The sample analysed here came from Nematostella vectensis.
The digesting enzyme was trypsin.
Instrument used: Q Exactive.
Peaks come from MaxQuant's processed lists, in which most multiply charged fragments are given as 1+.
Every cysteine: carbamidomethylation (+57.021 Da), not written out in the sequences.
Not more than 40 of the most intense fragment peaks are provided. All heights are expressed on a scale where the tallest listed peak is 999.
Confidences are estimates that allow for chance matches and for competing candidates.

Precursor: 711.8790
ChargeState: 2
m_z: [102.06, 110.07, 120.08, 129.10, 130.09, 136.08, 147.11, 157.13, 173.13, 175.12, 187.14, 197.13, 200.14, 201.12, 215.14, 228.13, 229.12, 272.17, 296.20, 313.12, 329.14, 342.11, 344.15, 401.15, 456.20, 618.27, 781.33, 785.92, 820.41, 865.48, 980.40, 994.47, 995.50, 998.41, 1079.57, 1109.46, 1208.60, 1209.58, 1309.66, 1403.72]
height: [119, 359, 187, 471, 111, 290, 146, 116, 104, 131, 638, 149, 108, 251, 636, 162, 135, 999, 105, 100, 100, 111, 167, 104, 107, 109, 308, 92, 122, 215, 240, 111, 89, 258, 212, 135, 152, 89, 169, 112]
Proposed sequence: LTEDVFNSLKEK (prob. 85%); else another sequence or form (prob. 15%)
Chemical formula: C63H103N15O22
Theoretical neutral mass: 1421.7402 Da
Share of listed intensity explained: 41%
Backbone bonds with an ion: 5 of 11
Precursor neutral mass: 1421.743 Da
Termini: one end was not made by the enzyme
Stretches of unproven order: D4-V5, F6-E11
Labelled peaks: 102.06 = imm. E, 120.08 = imm. F, 129.10 = y1-H2O, 130.09 = y1-NH3, 147.11 = y1, 187.14 = a2, 197.13 = b2-H2O, 215.14 = b2, 344.15 = internal-EDV, 865.48 = y7, 1079.57 = y9, 1208.60 = y10, 1309.66 = y11